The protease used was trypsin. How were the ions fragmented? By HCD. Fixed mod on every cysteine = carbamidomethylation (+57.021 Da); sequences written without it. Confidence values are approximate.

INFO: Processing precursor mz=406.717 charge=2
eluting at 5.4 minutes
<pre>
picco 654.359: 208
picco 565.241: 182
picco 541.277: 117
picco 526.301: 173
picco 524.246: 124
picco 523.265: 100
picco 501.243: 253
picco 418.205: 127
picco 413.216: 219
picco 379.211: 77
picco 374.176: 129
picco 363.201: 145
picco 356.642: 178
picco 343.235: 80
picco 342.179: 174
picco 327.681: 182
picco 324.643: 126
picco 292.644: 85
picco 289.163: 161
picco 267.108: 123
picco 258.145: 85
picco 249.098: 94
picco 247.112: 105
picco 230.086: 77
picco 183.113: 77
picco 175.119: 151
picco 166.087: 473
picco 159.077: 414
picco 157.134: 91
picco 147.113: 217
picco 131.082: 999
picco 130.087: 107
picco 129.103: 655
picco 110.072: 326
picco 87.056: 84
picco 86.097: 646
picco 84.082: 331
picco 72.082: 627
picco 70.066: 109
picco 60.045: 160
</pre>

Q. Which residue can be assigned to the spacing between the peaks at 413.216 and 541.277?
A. The residue matching the gap of 128.061 is glutamine (Q), residue mass 128.059.

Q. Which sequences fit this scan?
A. SALQHEK, probability 99%

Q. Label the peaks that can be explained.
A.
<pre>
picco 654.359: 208 y5
picco 565.241: 182 unassigned
picco 541.277: 117 y4
picco 526.301: 173 unassigned
picco 524.246: 124 y4-NH3
picco 523.265: 100 y4-H2O
picco 501.243: 253 unassigned
picco 418.205: 127 unassigned
picco 413.216: 219 y3
picco 379.211: 77 int(LQH)
picco 374.176: 129 unassigned
picco 363.201: 145 y6^2
picco 356.642: 178 unassigned
picco 343.235: 80 unassigned
picco 342.179: 174 unassigned
picco 327.681: 182 y5^2
picco 324.643: 126 unassigned
picco 292.644: 85 unassigned
picco 289.163: 161 unassigned
picco 267.108: 123 int(HE)
picco 258.145: 85 y2-H2O
picco 249.098: 94 int(HE-H2O)
picco 247.112: 105 unassigned
picco 230.086: 77 unassigned
picco 183.113: 77 unassigned
picco 175.119: 151 unassigned
picco 166.087: 473 unassigned
picco 159.077: 414 b2
picco 157.134: 91 unassigned
picco 147.113: 217 y1
picco 131.082: 999 a2
picco 130.087: 107 y1-NH3
picco 129.103: 655 y1-H2O
picco 110.072: 326 imm H
picco 87.056: 84 unassigned
picco 86.097: 646 imm L/I
picco 84.082: 331 imm K-NH3
picco 72.082: 627 unassigned
picco 70.066: 109 unassigned
picco 60.045: 160 a1
</pre>

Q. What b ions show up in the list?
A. b2.

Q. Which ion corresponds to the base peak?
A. Ion a2 is the peak at m/z 131.082: the first 2 residues (SA), charge 1+, minus CO.